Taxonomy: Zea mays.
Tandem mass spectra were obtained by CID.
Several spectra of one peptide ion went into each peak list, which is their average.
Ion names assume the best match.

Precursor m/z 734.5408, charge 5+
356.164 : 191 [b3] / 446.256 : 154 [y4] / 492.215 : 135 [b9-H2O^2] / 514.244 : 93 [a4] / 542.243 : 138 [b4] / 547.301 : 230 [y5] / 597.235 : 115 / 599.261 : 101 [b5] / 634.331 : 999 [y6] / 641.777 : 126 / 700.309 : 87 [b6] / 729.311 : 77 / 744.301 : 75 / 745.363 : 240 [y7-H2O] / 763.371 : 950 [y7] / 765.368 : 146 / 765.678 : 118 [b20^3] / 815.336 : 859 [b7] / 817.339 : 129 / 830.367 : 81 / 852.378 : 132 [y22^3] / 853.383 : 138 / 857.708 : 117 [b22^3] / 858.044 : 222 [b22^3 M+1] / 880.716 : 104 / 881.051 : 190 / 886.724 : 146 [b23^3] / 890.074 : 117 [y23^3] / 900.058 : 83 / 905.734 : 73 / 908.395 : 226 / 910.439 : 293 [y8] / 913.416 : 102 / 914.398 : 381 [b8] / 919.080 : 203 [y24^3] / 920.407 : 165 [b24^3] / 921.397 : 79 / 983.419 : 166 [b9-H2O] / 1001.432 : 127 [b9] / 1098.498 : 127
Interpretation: AFHWGTDVSIENMHQGFTHVFESTFESTEGIK [99%]
Mods: none; Share of listed intensity explained: 77%; Cleavages seen: 16 of 31